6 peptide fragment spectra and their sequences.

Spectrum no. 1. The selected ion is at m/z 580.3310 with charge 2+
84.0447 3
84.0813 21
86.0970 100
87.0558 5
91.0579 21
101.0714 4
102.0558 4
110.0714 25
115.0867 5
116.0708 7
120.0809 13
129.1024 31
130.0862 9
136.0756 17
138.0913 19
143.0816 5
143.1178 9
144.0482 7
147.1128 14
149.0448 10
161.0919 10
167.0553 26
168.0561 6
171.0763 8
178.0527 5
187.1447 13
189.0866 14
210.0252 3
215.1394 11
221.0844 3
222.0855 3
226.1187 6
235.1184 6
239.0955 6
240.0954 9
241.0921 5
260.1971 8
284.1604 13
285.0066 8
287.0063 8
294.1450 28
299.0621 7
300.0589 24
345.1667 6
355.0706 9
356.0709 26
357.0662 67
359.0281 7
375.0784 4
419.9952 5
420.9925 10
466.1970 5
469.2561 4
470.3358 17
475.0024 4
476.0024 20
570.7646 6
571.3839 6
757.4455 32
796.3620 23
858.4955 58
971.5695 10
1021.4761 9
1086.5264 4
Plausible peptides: {"STITGETPILK": 0.99}
Error: -1.9 ppm
Bonds covered: 7 of 10
Observed mass: 1158.647 Da
Fragment matches:
84.0447 3 Imm-E-H2O
84.0813 21 Imm-K-NH3
86.0970 100 Imm-L/I
87.0558 5 n/a
91.0579 21 n/a
101.0714 4 n/a
102.0558 4 Imm-E
110.0714 25 n/a
115.0867 5 n/a
116.0708 7 n/a
120.0809 13 n/a
129.1024 31 y(1)-H2O
130.0862 9 y(1)-NH3
136.0756 17 n/a
138.0913 19 n/a
143.0816 5 n/a
143.1178 9 n/a
144.0482 7 n/a
147.1128 14 y(1)
149.0448 10 n/a
161.0919 10 a(2)
167.0553 26 n/a
168.0561 6 n/a
171.0763 8 b(2)-H2O
178.0527 5 n/a
187.1447 13 n/a
189.0866 14 b(2)
210.0252 3 n/a
215.1394 11 n/a
221.0844 3 n/a
222.0855 3 n/a
226.1187 6 n/a
235.1184 6 n/a
239.0955 6 n/a
240.0954 9 n/a
241.0921 5 n/a
260.1971 8 y(2)
284.1604 13 b(3)-H2O
285.0066 8 n/a
287.0063 8 n/a
294.1450 28 n/a
299.0621 7 n/a
300.0589 24 n/a
345.1667 6 n/a
355.0706 9 n/a
356.0709 26 n/a
357.0662 67 n/a
359.0281 7 n/a
375.0784 4 n/a
419.9952 5 n/a
420.9925 10 n/a
466.1970 5 n/a
469.2561 4 n/a
470.3358 17 y(4)
475.0024 4 n/a
476.0024 20 n/a
570.7646 6 n/a
571.3839 6 y(5)
757.4455 32 y(7)
796.3620 23 n/a
858.4955 58 y(8)
971.5695 10 y(9)
1021.4761 9 n/a
1086.5264 4 n/a

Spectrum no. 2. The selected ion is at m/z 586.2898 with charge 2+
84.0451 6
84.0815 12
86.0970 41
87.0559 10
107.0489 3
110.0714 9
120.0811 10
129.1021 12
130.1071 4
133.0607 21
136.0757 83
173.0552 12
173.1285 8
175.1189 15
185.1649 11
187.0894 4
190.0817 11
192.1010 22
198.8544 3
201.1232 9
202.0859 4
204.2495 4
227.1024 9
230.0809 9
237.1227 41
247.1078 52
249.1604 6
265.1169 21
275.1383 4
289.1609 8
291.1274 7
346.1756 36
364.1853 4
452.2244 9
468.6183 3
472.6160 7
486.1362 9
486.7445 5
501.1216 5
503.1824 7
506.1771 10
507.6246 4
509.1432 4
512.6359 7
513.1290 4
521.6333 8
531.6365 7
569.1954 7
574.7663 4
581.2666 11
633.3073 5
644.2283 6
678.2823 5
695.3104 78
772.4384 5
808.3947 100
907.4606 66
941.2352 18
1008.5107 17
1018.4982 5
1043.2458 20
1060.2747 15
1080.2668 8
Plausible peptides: {"YTVLNEYNR": 0.99}
Error: -1.6 ppm
Bonds covered: 8 of 8
Observed mass: 1170.565 Da
Fragment matches:
84.0451 6 Imm-E-H2O
84.0815 12 n/a
86.0970 41 Imm-L/I
87.0559 10 Imm-N
107.0489 3 n/a
110.0714 9 n/a
120.0811 10 n/a
129.1021 12 n/a
130.1071 4 n/a
133.0607 21 n/a
136.0757 83 Imm-Y
173.0552 12 n/a
173.1285 8 int. TV-CO
175.1189 15 y(1)
185.1649 11 n/a
187.0894 4 n/a
190.0817 11 n/a
192.1010 22 n/a
198.8544 3 n/a
201.1232 9 int. TV
202.0859 4 n/a
204.2495 4 n/a
227.1024 9 n/a
230.0809 9 n/a
237.1227 41 a(2)
247.1078 52 b(2)-H2O
249.1604 6 n/a
265.1169 21 b(2)
275.1383 4 n/a
289.1609 8 y(2)
291.1274 7 n/a
346.1756 36 b(3)-H2O
364.1853 4 b(3)
452.2244 9 y(3)
468.6183 3 n/a
472.6160 7 n/a
486.1362 9 n/a
486.7445 5 n/a
501.1216 5 n/a
503.1824 7 n/a
506.1771 10 n/a
507.6246 4 n/a
509.1432 4 n/a
512.6359 7 n/a
513.1290 4 n/a
521.6333 8 n/a
531.6365 7 n/a
569.1954 7 n/a
574.7663 4 n/a
581.2666 11 y(4)
633.3073 5 n/a
644.2283 6 n/a
678.2823 5 y(5)-NH3
695.3104 78 y(5)
772.4384 5 n/a
808.3947 100 y(6)
907.4606 66 y(7)
941.2352 18 n/a
1008.5107 17 y(8)
1018.4982 5 n/a
1043.2458 20 n/a
1060.2747 15 n/a
1080.2668 8 n/a

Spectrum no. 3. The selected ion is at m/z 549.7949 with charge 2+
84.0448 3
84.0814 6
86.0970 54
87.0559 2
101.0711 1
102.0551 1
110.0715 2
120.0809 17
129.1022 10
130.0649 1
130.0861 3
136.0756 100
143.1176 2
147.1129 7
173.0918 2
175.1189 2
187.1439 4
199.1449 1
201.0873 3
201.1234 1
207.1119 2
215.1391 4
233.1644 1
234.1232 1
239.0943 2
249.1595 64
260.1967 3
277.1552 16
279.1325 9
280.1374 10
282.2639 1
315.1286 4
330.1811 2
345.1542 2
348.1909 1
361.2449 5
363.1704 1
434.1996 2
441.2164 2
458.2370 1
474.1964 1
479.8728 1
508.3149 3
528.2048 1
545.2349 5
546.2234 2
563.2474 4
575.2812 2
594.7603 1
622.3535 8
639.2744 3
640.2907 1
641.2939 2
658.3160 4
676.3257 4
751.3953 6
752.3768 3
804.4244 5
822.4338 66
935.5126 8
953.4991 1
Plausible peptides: {"YLAENFTIK": 0.99}
Error: -0.4 ppm
Bonds covered: 8 of 8
Observed mass: 1097.575 Da
Fragment matches:
84.0448 3 Imm-E-H2O
84.0814 6 Imm-K-NH3
86.0970 54 Imm-L/I
87.0559 2 Imm-N
101.0711 1 n/a
102.0551 1 Imm-E
110.0715 2 n/a
120.0809 17 Imm-F
129.1022 10 y(1)-H2O
130.0649 1 n/a
130.0861 3 y(1)-NH3
136.0756 100 Imm-Y
143.1176 2 n/a
147.1129 7 y(1)
173.0918 2 int. AE-CO
175.1189 2 n/a
187.1439 4 int. TI-CO
199.1449 1 n/a
201.0873 3 int. AE
201.1234 1 n/a
207.1119 2 n/a
215.1391 4 int. TI
233.1644 1 n/a
234.1232 1 n/a
239.0943 2 n/a
249.1595 64 a(2)
260.1967 3 y(2)
277.1552 16 b(2)
279.1325 9 n/a
280.1374 10 n/a
282.2639 1 n/a
315.1286 4 int. AEN
330.1811 2 b(3)-H2O
345.1542 2 n/a
348.1909 1 b(3)
361.2449 5 y(3)
363.1704 1 n/a
434.1996 2 n/a
441.2164 2 n/a
458.2370 1 n/a
474.1964 1 n/a
479.8728 1 n/a
508.3149 3 y(4)
528.2048 1 n/a
545.2349 5 n/a
546.2234 2 n/a
563.2474 4 n/a
575.2812 2 n/a
594.7603 1 n/a
622.3535 8 y(5)
639.2744 3 n/a
640.2907 1 n/a
641.2939 2 n/a
658.3160 4 n/a
676.3257 4 n/a
751.3953 6 y(6)
752.3768 3 n/a
804.4244 5 y(7)-H2O
822.4338 66 y(7)
935.5126 8 y(8)
953.4991 1 n/a

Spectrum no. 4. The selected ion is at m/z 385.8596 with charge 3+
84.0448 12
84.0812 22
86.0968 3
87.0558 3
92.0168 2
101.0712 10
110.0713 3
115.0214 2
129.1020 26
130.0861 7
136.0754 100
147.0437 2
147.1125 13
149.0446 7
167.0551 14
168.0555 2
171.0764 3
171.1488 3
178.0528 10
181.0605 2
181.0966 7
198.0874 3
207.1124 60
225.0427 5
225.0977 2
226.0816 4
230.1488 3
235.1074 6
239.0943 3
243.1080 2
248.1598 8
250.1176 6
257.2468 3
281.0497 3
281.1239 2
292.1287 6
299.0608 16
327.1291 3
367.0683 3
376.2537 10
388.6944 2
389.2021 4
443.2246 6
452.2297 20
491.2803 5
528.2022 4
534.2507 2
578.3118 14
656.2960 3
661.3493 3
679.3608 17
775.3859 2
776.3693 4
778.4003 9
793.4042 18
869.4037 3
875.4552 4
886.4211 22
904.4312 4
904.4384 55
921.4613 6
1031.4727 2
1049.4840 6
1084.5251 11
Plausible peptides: {"AYQNTSDKTK": 0.99}
Error: +0.2 ppm
Bonds covered: 9 of 9
Observed mass: 1154.557 Da
Fragment matches:
84.0448 12 Imm-Q-NH3
84.0812 22 Imm-K-NH3
86.0968 3 n/a
87.0558 3 Imm-N
92.0168 2 n/a
101.0712 10 Imm-Q
110.0713 3 n/a
115.0214 2 n/a
129.1020 26 y(1)-H2O
130.0861 7 y(1)-NH3
136.0754 100 Imm-Y
147.0437 2 n/a
147.1125 13 y(1)
149.0446 7 n/a
167.0551 14 n/a
168.0555 2 n/a
171.0764 3 n/a
171.1488 3 n/a
178.0528 10 n/a
181.0605 2 n/a
181.0966 7 n/a
198.0874 3 n/a
207.1124 60 a(2)
225.0427 5 n/a
225.0977 2 n/a
226.0816 4 n/a
230.1488 3 y(2)-H2O
235.1074 6 b(2)
239.0943 3 n/a
243.1080 2 int. QN
248.1598 8 y(2)
250.1176 6 n/a
257.2468 3 n/a
281.0497 3 n/a
281.1239 2 n/a
292.1287 6 int. YQ
299.0608 16 n/a
327.1291 3 n/a
367.0683 3 n/a
376.2537 10 y(3)
388.6944 2 y(7)-NH3^2+
389.2021 4 n/a
443.2246 6 n/a
452.2297 20 y(8)-H2O^2+
491.2803 5 y(4)
528.2022 4 n/a
534.2507 2 y(9)-NH3^2+
578.3118 14 y(5)
656.2960 3 n/a
661.3493 3 y(6)-H2O
679.3608 17 y(6)
775.3859 2 y(7)-H2O
776.3693 4 y(7)-NH3
778.4003 9 n/a
793.4042 18 y(7)
869.4037 3 n/a
875.4552 4 n/a
886.4211 22 n/a
904.4312 4 n/a
904.4384 55 y(8)-NH3
921.4613 6 y(8)
1031.4727 2 n/a
1049.4840 6 n/a
1084.5251 11 y(9)

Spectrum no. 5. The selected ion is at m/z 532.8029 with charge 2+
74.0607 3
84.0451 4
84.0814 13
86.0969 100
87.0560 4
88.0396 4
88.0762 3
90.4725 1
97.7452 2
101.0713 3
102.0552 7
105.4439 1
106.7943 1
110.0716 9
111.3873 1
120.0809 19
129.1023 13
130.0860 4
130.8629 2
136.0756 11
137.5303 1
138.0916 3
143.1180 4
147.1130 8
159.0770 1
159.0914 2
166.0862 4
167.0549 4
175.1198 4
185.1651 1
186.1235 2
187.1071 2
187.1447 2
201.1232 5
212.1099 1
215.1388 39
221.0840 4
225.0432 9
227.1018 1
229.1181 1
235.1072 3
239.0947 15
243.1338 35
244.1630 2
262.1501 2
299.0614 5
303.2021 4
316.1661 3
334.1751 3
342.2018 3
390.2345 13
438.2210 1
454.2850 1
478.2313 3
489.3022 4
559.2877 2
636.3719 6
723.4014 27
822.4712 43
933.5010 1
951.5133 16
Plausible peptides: {"IEVSFVSGVK": 0.99}
Error: -0.1 ppm
Bonds covered: 8 of 9
Observed mass: 1063.591 Da
Fragment matches:
74.0607 3 n/a
84.0451 4 Imm-E-H2O
84.0814 13 Imm-K-NH3
86.0969 100 Imm-L/I
87.0560 4 n/a
88.0396 4 n/a
88.0762 3 n/a
90.4725 1 n/a
97.7452 2 n/a
101.0713 3 n/a
102.0552 7 Imm-E
105.4439 1 n/a
106.7943 1 n/a
110.0716 9 n/a
111.3873 1 n/a
120.0809 19 Imm-F
129.1023 13 y(1)-H2O
130.0860 4 y(1)-NH3
130.8629 2 n/a
136.0756 11 n/a
137.5303 1 n/a
138.0916 3 n/a
143.1180 4 n/a
147.1130 8 y(1)
159.0770 1 n/a
159.0914 2 n/a
166.0862 4 n/a
167.0549 4 n/a
175.1198 4 n/a
185.1651 1 n/a
186.1235 2 n/a
187.1071 2 int. VS
187.1447 2 n/a
201.1232 5 int. EV-CO
212.1099 1 n/a
215.1388 39 a(2)
221.0840 4 n/a
225.0432 9 n/a
227.1018 1 n/a
229.1181 1 int. EV
235.1072 3 int. SF
239.0947 15 n/a
243.1338 35 b(2)
244.1630 2 n/a
262.1501 2 n/a
299.0614 5 n/a
303.2021 4 y(3)
316.1661 3 int. VSF-H2O
334.1751 3 int. VSF
342.2018 3 b(3)
390.2345 13 y(4)
438.2210 1 n/a
454.2850 1 n/a
478.2313 3 n/a
489.3022 4 y(5)
559.2877 2 n/a
636.3719 6 y(6)
723.4014 27 y(7)
822.4712 43 y(8)
933.5010 1 y(9)-H2O
951.5133 16 y(9)

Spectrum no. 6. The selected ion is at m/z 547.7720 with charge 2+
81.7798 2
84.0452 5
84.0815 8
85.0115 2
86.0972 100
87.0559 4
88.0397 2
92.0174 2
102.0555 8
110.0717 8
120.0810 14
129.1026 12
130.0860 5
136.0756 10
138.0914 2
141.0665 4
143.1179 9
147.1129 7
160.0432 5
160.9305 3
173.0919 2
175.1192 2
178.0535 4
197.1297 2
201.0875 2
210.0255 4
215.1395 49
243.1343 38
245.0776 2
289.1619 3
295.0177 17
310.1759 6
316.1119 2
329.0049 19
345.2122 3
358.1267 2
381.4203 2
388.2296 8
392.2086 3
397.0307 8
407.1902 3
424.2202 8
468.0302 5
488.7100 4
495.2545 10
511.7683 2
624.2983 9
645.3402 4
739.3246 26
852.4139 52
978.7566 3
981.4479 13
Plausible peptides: {"IEIDEANYK": 0.99}
Error: +0.3 ppm
Bonds covered: 8 of 8
Observed mass: 1093.529 Da
Fragment matches:
81.7798 2 n/a
84.0452 5 Imm-E-H2O
84.0815 8 Imm-K-NH3
85.0115 2 n/a
86.0972 100 Imm-L/I
87.0559 4 Imm-N
88.0397 2 Imm-D
92.0174 2 n/a
102.0555 8 Imm-E
110.0717 8 n/a
120.0810 14 n/a
129.1026 12 y(1)-H2O
130.0860 5 y(1)-NH3
136.0756 10 Imm-Y
138.0914 2 n/a
141.0665 4 n/a
143.1179 9 n/a
147.1129 7 y(1)
160.0432 5 n/a
160.9305 3 n/a
173.0919 2 int. EA-CO
175.1192 2 n/a
178.0535 4 n/a
197.1297 2 n/a
201.0875 2 int. EA
210.0255 4 n/a
215.1395 49 a(2)
243.1343 38 b(2)
245.0776 2 int. DE
289.1619 3 n/a
295.0177 17 n/a
310.1759 6 y(2)
316.1119 2 int. DEA
329.0049 19 n/a
345.2122 3 n/a
358.1267 2 n/a
381.4203 2 n/a
388.2296 8 n/a
392.2086 3 n/a
397.0307 8 n/a
407.1902 3 y(3)-NH3
424.2202 8 y(3)
468.0302 5 n/a
488.7100 4 n/a
495.2545 10 y(4)
511.7683 2 n/a
624.2983 9 y(5)
645.3402 4 n/a
739.3246 26 y(6)
852.4139 52 y(7)
978.7566 3 n/a
981.4479 13 y(8)

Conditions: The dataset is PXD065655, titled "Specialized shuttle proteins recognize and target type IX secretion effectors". The sample under study is from Flavobacterium johnsoniae. The study asks which PorP/SprF-like shuttle proteins recognize Type B C-terminal domains (CTDs) of type IX secretion substrates in Flavobacterium johnsoniae. Strains producing sfGFP fused to various CTDs, or periplasmic sfGFP as a control, were cross-linked and anti-GFP pull-downs were analysed by label-free quantitative proteomics, with three biological replicates each injected three times. Digestion: trypsin. The instrument used was Q Exactive Plus. Multiply charged fragments may be listed at their singly charged m/z, since the data were charge-deconvoluted.